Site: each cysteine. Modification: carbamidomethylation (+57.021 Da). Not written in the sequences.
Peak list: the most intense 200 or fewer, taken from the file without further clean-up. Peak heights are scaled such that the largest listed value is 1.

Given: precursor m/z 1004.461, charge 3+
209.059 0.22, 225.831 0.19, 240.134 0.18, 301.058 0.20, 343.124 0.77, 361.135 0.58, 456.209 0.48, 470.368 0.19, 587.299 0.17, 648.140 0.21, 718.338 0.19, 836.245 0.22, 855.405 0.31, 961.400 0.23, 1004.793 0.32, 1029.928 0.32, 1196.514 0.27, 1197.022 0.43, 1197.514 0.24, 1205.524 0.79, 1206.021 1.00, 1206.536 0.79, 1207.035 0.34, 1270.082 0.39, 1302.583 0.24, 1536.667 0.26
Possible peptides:
1) DSGTIKPAAIHNGEGTCHYFHQTENAR	60%
2) another sequence or form	40%
Fragment assignments: 1206.021 -> y21 2+ 13C | 1205.524 -> y21 2+ | 343.124 -> b4-H2O | 361.135 -> b4 | 456.209 -> b5-H2O | 1197.022 -> y21-H2O 2+ 13C | 855.405 -> y7 | 1196.514 -> y21-H2O 2+ | 1197.514 -> y21-H2O 2+ 13C2 | 1302.583 -> y10 | 718.338 -> y6 | 240.134 -> int. PAA

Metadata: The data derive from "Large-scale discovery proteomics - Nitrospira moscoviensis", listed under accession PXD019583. This one is from Nitrospira moscoviensis. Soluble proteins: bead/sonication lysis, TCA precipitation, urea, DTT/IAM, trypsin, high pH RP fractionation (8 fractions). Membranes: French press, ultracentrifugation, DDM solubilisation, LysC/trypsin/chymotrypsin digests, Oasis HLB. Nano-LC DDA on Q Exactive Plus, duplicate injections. Sample details: run type: fraction series; strain: M-1; genome: NZ_CP011801.1; material: cells; medium: NOB mineral salts medium with nitrite; setting: membrane bioreactor, steady state; extract: soluble protein fraction, high pH reversed-phase fractionated; fraction: high pH fraction 4. Digestion enzyme: trypsin.